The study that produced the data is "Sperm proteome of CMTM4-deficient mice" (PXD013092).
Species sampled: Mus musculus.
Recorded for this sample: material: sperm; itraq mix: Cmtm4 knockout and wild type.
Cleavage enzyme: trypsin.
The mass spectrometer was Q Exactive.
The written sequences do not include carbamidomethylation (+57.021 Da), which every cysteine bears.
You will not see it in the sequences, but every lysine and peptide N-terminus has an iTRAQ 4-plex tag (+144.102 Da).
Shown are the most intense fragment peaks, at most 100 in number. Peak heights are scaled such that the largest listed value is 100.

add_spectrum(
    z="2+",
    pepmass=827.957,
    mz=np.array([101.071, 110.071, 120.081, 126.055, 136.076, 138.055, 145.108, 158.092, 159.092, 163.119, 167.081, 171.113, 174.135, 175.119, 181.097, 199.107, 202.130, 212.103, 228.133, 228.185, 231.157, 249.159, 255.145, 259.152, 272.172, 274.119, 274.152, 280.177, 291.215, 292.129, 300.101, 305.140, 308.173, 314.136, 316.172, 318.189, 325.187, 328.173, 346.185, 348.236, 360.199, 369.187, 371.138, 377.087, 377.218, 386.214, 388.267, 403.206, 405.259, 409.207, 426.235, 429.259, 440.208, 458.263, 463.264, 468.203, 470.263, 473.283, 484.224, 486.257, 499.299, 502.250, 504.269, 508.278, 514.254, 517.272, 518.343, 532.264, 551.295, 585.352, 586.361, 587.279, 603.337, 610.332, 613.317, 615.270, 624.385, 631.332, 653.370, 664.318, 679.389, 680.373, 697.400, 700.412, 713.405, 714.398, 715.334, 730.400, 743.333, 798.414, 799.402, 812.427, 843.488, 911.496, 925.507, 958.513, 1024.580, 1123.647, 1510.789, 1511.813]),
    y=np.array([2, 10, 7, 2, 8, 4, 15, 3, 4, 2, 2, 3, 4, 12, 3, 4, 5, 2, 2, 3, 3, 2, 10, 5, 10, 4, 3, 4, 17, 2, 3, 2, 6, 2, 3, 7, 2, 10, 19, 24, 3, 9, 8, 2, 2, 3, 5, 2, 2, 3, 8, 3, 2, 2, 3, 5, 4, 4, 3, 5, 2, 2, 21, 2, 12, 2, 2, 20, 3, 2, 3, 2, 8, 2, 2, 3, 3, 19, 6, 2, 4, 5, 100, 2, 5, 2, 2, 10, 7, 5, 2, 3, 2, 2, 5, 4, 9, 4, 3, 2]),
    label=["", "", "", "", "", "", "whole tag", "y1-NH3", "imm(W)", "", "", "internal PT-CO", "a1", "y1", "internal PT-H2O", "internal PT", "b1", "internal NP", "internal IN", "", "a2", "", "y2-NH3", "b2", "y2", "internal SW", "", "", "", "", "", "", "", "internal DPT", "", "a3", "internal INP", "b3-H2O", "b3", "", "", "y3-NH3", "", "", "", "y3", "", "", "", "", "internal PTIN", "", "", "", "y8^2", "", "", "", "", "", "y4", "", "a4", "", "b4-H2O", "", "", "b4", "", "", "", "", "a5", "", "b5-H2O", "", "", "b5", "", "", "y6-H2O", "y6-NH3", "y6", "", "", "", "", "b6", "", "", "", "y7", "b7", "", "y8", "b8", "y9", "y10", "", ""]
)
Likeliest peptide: GGSWVVIDPTINPR
Match confidence: firm
Close rivals: none in contention
Modified residues: only the fixed ones
Monoisotopic mass: 1653.8960 Da
Cleavages seen: 12 of 13
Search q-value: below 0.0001
From protein: Acetyl-CoA carboxylase 1 (Acaca, Q5SWU9)
Location: 2089-2102
Observed mass: 1653.899 Da
Order not fixed by the main ion series: P9-T10